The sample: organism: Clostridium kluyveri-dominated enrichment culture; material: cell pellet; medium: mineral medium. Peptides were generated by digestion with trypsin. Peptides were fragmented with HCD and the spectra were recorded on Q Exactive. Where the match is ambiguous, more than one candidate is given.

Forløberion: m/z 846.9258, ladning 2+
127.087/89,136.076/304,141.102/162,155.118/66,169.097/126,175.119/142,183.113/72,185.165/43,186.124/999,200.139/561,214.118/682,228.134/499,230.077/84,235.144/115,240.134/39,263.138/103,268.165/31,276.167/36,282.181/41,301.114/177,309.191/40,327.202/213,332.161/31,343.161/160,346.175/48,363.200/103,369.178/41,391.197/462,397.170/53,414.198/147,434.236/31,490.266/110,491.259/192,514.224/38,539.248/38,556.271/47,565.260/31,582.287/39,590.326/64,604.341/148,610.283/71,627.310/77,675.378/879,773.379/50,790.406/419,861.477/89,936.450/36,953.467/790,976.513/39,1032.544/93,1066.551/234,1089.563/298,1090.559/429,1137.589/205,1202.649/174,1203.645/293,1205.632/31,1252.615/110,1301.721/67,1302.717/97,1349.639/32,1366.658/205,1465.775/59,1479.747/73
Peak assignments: y(1) (175.12), y(2) (276.17), y(3) (363.20), y(4) (434.24), y(5) (491.26), y(6) (604.34), y(7) (675.38), y(8) (790.41), y(9) (953.47), y(10) (1066.55), y(11) (1137.59), y(12) (1252.62), y(13) (1366.66), y(14) (1479.75), b(2) (214.12), b(3) (327.20), b(5) (556.27), b(6) (627.31), y(3)-17 (346.18), y(8)-17 (773.38), y(9)-17 (936.45), y(13)-17 (1349.64), b(3)-18 (309.19), b(5)-17 (539.25), b(6)-17 (610.28), a(2) (186.12), int IN-28 (200.14), int IN (228.13), int ND (230.08), int NDA (301.11), int IND (343.16), int INDA (414.20), Imm-Y (136.08)
Match: NVINDAIYN[Deamidated]ALGASTR (very strong)
Modified residues: deamidation on N9
Theoretical neutral mass: 1691.8479 Da
Precursor error: -6.4 ppm
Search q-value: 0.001